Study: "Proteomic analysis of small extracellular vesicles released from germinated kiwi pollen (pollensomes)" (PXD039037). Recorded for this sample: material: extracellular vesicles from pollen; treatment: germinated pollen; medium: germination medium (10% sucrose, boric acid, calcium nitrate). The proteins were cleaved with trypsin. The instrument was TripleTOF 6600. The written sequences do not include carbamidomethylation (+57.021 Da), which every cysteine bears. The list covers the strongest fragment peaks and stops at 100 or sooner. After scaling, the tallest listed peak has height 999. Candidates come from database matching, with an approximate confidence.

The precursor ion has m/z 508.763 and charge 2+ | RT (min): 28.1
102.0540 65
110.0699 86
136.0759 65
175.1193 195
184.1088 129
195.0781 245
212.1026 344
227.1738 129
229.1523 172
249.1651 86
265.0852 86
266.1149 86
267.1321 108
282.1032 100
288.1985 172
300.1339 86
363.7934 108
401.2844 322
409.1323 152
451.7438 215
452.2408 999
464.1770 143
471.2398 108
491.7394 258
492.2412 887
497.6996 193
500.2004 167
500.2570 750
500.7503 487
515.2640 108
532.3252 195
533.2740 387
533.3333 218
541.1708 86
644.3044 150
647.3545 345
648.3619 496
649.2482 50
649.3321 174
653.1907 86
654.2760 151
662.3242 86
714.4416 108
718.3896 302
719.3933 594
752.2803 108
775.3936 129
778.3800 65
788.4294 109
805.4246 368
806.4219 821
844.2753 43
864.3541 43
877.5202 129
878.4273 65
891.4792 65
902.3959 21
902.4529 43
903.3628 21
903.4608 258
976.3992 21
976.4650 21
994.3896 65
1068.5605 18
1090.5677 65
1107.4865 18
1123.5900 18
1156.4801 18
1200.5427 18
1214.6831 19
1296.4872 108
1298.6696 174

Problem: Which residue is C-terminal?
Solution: That is arginine (R).

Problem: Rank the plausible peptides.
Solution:
#1 NPSADMLLR (prob. 0.99)

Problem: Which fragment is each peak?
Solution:
175.1193 → y1
184.1088 → a2
195.0781 → b2-17
212.1026 → b2
282.1032 → b3-17
288.1985 → y2
401.2844 → y3
451.7438 → y8^2
500.2570 → p-17^2
532.3252 → y4
647.3545 → y5
718.3896 → y6
805.4246 → y7

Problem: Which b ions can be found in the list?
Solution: b2.

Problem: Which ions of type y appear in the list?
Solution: y1, y2, y3, y4, y5, y6, y7 and y8.

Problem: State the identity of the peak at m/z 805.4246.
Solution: The signal at m/z 805.4246 corresponds to y7, namely the last 7 residues (SADMLLR), charge 1+.

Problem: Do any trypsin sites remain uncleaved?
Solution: Zero missed sites.